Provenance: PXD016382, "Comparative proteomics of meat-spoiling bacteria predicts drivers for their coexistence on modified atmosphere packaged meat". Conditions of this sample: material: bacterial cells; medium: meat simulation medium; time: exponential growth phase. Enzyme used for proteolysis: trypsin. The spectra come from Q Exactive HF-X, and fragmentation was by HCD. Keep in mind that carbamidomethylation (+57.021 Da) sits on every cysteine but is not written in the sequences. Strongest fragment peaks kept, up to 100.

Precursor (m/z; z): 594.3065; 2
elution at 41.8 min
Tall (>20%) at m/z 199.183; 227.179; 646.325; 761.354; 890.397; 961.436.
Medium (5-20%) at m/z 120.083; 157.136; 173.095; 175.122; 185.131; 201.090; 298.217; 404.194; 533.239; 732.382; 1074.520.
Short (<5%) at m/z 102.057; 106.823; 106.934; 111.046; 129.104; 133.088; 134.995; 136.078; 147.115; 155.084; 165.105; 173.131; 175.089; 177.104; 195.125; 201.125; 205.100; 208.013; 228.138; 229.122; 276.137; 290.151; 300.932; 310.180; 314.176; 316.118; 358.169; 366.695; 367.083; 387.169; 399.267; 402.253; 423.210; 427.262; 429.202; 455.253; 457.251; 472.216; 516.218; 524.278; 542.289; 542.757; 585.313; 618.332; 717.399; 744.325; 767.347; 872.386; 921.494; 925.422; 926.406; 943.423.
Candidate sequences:
1. LLAEDLENDR	confident
PTMs: none; Calculated monoisotopic mass: 1186.5830 Da; Mass error: +13.0 ppm; Share of listed intensity explained: 83%; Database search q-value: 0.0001; Species: Brochothrix thermosphacta
Peak annotations: 175.122 is y1, 290.151 is y2, 404.194 is y3, 533.239 is y4, 646.325 is y5, 761.354 is y6, 890.397 is y7, 961.436 is y8, 1074.520 is y9, 227.179 is b2, 298.217 is b3, 427.262 is b4, 542.289 is b5, 387.169 is y3-NH3, 516.218 is y4-NH3, 744.325 is y6-NH3, 872.386 is y7-H2O, 943.423 is y8-H2O, 472.216 is y8-H2O++, 524.278 is b5-H2O, 199.183 is a2, 399.267 is a4, 157.136 is int LA-CO, 173.095 is int AE-CO, 185.131 is int LA, 201.090 is int AE, 201.125 is int DL-CO, 229.122 is int DL, 314.176 is int LAE, 316.118 is int AED, 358.169 is int EDL, 429.202 is int LAED, 102.057 is E immonium